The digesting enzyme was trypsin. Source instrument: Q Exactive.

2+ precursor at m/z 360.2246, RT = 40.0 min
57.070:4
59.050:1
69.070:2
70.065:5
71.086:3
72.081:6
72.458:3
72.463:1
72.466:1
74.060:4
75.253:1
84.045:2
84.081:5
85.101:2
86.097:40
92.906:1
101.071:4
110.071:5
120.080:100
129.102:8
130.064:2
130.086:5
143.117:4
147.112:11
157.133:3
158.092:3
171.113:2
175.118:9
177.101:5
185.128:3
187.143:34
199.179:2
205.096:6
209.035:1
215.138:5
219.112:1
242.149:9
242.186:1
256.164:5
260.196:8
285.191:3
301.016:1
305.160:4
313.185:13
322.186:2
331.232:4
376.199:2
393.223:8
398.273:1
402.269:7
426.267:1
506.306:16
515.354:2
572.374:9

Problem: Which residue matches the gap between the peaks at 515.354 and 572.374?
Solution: The separation is 57.020, consistent with glycine (G) at residue mass 57.021.

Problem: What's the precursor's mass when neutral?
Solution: Neutral mass = 2 × (m/z − 1.00728) = 718.435 Da.

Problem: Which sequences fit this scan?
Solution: FGLAAIK
Assignment confidence: 99%

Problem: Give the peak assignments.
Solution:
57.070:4 unknown
59.050:1 unknown
69.070:2 unknown
70.065:5 unknown
71.086:3 unknown
72.081:6 unknown
72.458:3 unknown
72.463:1 unknown
72.466:1 unknown
74.060:4 unknown
75.253:1 unknown
84.045:2 unknown
84.081:5 K-NH3 immonium
85.101:2 unknown
86.097:40 L/I immonium
92.906:1 unknown
101.071:4 unknown
110.071:5 unknown
120.080:100 F immonium
129.102:8 y1-H2O
130.064:2 unknown
130.086:5 y1-NH3
143.117:4 internal-GL-CO
147.112:11 y1
157.133:3 internal-LA-CO
158.092:3 unknown
171.113:2 internal-GL
175.118:9 unknown
177.101:5 a2
185.128:3 internal-LA
187.143:34 unknown
199.179:2 unknown
205.096:6 b2
209.035:1 unknown
215.138:5 unknown
219.112:1 unknown
242.149:9 internal-GLA
242.186:1 y2-H2O
256.164:5 internal-LAA
260.196:8 y2
285.191:3 unknown
301.016:1 unknown
305.160:4 unknown
313.185:13 internal-GLAA
322.186:2 unknown
331.232:4 y3
376.199:2 unknown
393.223:8 unknown
398.273:1 unknown
402.269:7 y4
426.267:1 unknown
506.306:16 unknown
515.354:2 y5
572.374:9 y6

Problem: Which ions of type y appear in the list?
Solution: y1, y2, y3, y4, y5 and y6.

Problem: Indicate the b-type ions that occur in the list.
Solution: b2.